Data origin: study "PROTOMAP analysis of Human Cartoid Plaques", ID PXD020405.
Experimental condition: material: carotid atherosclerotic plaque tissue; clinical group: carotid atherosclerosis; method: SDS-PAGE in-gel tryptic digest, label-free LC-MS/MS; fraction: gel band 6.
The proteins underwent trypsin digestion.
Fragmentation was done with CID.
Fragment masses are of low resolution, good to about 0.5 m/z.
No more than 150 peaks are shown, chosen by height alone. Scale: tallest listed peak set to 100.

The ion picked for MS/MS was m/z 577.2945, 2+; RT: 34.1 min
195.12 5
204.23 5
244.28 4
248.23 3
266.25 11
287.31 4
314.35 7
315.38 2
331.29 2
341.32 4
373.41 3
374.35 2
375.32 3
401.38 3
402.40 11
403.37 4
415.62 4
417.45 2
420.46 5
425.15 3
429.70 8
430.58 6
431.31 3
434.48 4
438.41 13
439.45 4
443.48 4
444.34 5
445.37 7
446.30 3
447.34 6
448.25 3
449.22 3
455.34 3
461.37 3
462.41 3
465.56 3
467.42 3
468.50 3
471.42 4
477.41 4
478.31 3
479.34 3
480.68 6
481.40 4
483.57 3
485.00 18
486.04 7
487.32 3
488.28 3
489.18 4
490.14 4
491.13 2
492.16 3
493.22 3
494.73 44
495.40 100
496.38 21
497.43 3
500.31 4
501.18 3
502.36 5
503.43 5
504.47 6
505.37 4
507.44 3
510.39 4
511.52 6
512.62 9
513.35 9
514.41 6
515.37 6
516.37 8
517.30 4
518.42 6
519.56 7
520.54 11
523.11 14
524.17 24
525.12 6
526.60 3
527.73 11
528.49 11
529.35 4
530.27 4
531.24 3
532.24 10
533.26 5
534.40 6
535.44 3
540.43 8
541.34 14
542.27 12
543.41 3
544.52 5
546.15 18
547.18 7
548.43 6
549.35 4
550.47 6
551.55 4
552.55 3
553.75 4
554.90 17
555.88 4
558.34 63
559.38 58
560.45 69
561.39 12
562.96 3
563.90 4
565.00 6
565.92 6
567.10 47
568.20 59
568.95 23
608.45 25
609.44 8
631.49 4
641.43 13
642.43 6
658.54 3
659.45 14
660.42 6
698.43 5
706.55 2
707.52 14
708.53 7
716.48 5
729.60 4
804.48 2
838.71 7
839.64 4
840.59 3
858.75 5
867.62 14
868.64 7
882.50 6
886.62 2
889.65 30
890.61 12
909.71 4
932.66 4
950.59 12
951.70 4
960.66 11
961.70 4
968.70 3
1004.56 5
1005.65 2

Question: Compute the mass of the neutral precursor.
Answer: In daltons, 1152.574, from (m/z − 1.00728) × 2.

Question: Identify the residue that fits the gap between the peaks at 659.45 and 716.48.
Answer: For a gap of 57.03, the match is glycine (G), with residue mass 57.02.

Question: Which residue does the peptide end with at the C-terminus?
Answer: It is lysine (K).

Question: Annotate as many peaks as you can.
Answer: 495.40 y5, 568.20 precursor-H2O(2+), 608.45 y6, 496.38 y5 iso1, 485.00 y9(2+), 707.52 y7, 867.62 y8, 659.45 b7, 641.43 b7-H2O, 438.41 y4, 950.59 b10, 520.54 y10(2+), 609.44 y6 iso1, 868.64 y8 iso1, 708.53 y7 iso1, 660.42 b7 iso1, 447.34 b5, 642.43 b7-H2O iso1, 204.23 y2, 716.48 b8, 698.43 b8-H2O, 951.70 b10 iso1, 477.41 y5-H2O, 287.31 b4, 439.45 y4 iso1, 341.32 y3, 968.70 y9

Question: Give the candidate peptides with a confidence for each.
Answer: GGATC[Carbamidomethyl]VLGPHGK
P(correct): 0.99
Could also be: n/a